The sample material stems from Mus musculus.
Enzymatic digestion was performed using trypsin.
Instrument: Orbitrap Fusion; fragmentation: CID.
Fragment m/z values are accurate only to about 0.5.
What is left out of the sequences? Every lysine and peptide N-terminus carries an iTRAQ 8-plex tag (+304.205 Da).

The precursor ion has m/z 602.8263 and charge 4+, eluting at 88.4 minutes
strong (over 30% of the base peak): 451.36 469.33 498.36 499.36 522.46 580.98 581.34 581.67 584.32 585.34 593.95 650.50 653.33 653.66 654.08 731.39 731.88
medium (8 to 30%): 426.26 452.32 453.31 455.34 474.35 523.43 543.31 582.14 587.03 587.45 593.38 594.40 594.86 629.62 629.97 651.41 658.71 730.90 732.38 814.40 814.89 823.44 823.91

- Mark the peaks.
  y_1 = 451.36 | b_10(2+) = 731.39 | y_15(3+) = 653.33 | y_2 = 522.46 | y_3 = 650.50 | b_12(2+) = 823.44 | y_2 M+1 = 523.43 | y_3 M+1 = 651.41

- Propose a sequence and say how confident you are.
  M[Oxidation]HILEETSAEPSLQAK [probable]

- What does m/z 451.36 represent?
  It is y_1 at m/z 451.36: the last residue (K), charge 1+.

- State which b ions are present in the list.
  b10 and b12.

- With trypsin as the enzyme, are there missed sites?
  It has none.

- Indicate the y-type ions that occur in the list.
  y1, y2, y3 and y15.